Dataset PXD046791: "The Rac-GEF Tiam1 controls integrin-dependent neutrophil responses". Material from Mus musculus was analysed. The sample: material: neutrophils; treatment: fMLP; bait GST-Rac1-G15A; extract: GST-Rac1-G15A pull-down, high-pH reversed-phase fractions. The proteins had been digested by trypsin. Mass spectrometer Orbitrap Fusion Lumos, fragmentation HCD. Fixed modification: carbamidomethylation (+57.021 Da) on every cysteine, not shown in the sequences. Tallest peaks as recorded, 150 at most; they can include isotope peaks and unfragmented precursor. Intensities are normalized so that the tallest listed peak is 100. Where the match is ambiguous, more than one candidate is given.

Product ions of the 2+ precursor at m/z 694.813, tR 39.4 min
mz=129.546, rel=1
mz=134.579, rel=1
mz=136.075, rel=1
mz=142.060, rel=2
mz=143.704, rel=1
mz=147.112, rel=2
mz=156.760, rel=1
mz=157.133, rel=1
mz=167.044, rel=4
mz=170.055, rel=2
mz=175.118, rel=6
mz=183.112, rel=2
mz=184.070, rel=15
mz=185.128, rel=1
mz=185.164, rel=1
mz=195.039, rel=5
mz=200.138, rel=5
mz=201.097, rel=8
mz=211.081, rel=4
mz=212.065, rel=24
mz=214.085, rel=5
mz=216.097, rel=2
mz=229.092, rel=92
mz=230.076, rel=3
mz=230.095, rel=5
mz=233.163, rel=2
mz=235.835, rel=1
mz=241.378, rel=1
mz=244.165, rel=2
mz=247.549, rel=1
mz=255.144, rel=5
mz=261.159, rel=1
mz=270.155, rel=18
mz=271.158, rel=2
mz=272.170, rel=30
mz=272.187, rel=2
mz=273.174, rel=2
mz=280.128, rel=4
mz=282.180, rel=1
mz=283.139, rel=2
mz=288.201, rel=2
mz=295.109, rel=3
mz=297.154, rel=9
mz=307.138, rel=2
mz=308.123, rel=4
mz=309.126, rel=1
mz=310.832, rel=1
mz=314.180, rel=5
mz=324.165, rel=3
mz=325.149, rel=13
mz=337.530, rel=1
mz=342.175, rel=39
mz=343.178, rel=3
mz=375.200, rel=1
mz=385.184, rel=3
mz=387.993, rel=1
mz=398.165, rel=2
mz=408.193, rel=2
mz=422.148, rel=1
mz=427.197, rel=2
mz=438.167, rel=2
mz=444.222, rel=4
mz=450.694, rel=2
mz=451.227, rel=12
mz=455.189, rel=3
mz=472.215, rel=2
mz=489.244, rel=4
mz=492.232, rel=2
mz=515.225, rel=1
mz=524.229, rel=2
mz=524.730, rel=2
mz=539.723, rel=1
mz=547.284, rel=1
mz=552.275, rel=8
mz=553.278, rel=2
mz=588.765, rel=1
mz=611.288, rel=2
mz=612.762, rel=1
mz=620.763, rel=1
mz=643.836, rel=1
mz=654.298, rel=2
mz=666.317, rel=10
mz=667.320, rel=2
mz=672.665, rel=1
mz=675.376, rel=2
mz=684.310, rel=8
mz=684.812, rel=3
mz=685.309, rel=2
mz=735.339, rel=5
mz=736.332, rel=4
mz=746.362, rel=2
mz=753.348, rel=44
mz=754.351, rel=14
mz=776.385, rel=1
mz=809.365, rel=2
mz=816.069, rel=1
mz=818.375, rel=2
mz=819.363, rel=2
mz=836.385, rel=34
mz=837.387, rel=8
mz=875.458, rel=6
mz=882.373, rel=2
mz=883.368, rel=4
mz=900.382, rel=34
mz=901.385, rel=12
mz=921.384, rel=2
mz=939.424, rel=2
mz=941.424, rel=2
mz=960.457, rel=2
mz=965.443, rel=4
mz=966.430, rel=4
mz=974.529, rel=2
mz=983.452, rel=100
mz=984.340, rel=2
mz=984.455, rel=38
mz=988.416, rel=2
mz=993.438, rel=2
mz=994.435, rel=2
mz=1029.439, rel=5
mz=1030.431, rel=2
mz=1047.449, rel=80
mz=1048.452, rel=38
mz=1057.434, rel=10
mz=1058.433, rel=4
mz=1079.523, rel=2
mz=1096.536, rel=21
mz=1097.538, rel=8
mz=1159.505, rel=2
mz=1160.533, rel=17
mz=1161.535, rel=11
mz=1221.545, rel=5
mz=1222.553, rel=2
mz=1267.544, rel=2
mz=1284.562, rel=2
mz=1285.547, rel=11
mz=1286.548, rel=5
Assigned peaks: nothing assigned
ID: no reliable match
Measured neutral mass: 1387.611 Da